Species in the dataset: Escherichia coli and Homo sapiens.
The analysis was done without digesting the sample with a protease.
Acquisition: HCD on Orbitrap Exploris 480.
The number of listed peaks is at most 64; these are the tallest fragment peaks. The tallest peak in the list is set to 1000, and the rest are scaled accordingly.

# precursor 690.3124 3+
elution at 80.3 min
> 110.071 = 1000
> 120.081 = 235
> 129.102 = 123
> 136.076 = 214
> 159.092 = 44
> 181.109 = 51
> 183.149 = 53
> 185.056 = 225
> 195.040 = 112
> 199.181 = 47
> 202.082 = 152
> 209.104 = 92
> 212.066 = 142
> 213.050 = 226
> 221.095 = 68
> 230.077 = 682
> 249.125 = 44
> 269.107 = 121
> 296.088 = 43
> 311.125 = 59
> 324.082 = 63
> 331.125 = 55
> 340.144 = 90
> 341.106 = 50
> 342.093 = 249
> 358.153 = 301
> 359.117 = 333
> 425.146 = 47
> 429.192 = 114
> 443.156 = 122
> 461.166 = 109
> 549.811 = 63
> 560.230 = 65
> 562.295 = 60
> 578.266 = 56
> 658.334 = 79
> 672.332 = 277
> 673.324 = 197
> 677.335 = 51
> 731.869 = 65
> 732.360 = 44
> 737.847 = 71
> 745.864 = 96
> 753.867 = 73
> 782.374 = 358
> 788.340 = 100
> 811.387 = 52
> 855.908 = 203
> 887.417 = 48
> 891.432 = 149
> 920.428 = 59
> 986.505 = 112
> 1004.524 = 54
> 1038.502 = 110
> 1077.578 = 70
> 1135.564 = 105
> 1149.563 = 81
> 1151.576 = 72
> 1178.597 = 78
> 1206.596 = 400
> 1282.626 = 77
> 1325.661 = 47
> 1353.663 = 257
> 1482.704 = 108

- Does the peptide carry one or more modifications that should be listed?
  No, none to report.

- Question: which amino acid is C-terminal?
  A (alanine).

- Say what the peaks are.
    221.095 y2 +MA
  358.153 y3 +H
  429.192 y4 +A
  560.230 y5 +M
  673.324 y6 +L
  788.340 y7 +D
  887.417 y8 +V
  672.332 y12²⁺
  753.867 y13²⁺ +Y
  782.374 y14²⁺ +G
  855.908 y15²⁺ +F
  920.428 y16²⁺ +E
  230.077 b2 +DN
  359.117 b3 +E
  340.144 y3-H2O
  1325.661 y12-H2O
  212.066 b2-H2O
  213.050 b2-NH3
  341.106 b3-H2O
  342.093 b3-NH3
  202.082 a2
  331.125 a3
  181.109 internal AH-CO
  209.104 internal AH
  269.107 internal HM
  110.071 Imm-H
  120.081 Imm-F
  136.076 Imm-Y

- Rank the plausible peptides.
  DNEFGYSNRVVDLMAHMA (prob. 99%)

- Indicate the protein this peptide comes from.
  Glyceraldehyde-3-phosphate dehydrogenase (GAPDH, P04406, Homo sapiens), residues 315 to 332.

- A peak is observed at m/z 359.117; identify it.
  m/z 359.117 = b3; the first 3 residues (DNE), charge 1+.

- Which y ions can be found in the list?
  y2, y3, y4, y5, y6, y7, y8, y12, y13, y14, y15 and y16.